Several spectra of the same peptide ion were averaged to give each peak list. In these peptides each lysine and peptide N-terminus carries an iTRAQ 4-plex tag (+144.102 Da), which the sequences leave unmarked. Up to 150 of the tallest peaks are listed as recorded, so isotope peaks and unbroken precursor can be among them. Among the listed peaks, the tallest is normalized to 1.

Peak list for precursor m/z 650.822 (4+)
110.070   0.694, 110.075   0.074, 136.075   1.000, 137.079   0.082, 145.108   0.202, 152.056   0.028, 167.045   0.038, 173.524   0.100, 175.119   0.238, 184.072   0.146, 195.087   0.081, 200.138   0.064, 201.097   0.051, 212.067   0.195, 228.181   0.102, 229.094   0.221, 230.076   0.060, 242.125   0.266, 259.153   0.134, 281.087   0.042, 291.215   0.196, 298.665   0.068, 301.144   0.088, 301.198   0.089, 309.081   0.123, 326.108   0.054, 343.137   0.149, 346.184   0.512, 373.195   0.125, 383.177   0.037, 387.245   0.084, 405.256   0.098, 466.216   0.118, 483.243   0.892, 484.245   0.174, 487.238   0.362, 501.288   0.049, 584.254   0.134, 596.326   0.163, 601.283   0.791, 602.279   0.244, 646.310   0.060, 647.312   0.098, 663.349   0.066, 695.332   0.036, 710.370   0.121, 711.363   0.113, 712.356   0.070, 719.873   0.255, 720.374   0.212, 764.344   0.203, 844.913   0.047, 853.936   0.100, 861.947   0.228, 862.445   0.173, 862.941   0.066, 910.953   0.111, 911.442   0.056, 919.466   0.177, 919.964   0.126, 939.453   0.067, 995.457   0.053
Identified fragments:
| m/z | ion |
|---|---|
| 136.075 | imm Y |
| 483.243 | y4 |
| 601.283 | b4 |
| 110.070 | imm H |
| 346.184 | y3 |
| 487.238 | b3 |
| 242.125 | y4++ |
| 719.873 | y11++ |
| 602.279 | b4 isotope |
| 175.119 | y1 |
| 861.947 | y14++ |
| 229.094 | int. NN |
| 720.374 | y11++ isotope |
| 764.344 | b5 |
| 145.108 | whole tag |
| 484.245 | y4 isotope |
| 862.445 | y14++ isotope |
| 596.326 | y5 |
| 343.137 | int. NNN |
| 259.153 | b1 |
| 584.254 | b4-NH3 |
| 373.195 | b2 |
| 710.370 | y6 |
| 466.216 | y4-NH3 |
| 711.363 | y11-NH3++ |
| 387.245 | int. NK |
| 137.079 | imm Y isotope |
| 195.087 | int. HG |
| 298.665 | y5++ |
| 862.941 | y14++ 2nd isotope |
| 201.097 | int. NN-CO |
| 501.288 | int. NKN |
Putative IDs:
- NNNNYNGNINKNNNNIHGNR - almost certain
Elemental formula: C99[13C]6H166N40[15N]2O36; Bonds covered: 12 of 19

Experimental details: The specimen is from Plasmodium falciparum. Precursors were fragmented using HCD.